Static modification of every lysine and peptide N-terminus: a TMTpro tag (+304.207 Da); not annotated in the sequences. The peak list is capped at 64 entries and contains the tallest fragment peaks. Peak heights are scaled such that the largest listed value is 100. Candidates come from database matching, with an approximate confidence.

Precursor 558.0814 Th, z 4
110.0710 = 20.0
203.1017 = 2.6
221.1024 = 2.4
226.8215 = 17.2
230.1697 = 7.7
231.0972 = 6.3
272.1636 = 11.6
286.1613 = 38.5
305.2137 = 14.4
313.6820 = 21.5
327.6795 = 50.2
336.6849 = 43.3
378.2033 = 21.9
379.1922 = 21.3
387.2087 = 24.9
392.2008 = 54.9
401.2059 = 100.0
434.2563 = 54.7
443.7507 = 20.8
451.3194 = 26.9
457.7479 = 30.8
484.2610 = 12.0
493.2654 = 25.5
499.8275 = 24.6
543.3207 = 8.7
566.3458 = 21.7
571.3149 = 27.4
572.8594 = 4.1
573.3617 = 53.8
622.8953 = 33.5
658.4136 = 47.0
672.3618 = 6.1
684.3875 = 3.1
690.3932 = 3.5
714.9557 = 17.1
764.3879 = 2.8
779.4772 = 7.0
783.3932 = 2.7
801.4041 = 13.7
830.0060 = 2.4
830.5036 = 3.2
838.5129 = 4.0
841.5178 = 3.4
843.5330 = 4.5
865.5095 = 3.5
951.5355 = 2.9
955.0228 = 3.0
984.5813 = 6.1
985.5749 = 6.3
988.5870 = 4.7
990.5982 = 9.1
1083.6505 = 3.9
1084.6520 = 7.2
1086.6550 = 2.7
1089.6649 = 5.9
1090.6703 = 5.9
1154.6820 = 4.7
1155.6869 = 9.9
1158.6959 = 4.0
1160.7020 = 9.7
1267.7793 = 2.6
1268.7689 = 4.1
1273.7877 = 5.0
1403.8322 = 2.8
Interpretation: EHTEIAVFKDK
How sure: secure
Modifications: only the fixed ones; Precursor error: -1.0 ppm; Matched intensity: 73%; From protein: FHA domain-containing protein (Bd0472, Q6MQJ4); Protein positions: 43-53; Protein's organism: Bdellovibrio bacteriovorus; Precursor neutral mass: 2228.296 Da; Stretches of unproven order: none
Fragment ions: 110.0710 H immonium, 203.1017 int TE-CO, 231.0972 int TE, 286.1613 b2^2+, 305.2137 whole tag, 327.6795 b3-H2O^2+, 336.6849 b3^2+, 392.2008 b4-H2O^2+, 401.2059 b4^2+, 434.2563 b1, 451.3194 y1, 457.7479 b5^2+, 484.2610 b6-H2O^2+, 493.2654 b6^2+, 499.8275 y3^2+, 543.3207 a2, 566.3458 y2, 571.3149 b2, 573.3617 y4^2+, 622.8953 y5^2+, 658.4136 y6^2+, 672.3618 b3, 714.9557 y7^2+, 779.4772 y8^2+, 783.3932 b4-H2O, 801.4041 b4, 830.0060 y9^2+, 830.5036 y9^2+ M+1

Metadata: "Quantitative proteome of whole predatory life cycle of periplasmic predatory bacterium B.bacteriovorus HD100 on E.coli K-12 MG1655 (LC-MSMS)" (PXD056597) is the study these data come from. The sample derives from Bdellovibrio bacteriovorus HD100. Experimental condition: strain: HD100 and K-12 MG1655; material: cell pellet; genotype: wild type; medium: Ca/HEPES buffer. Digestion protease: trypsin. Tandem mass spectra were obtained on Orbitrap Fusion Lumos.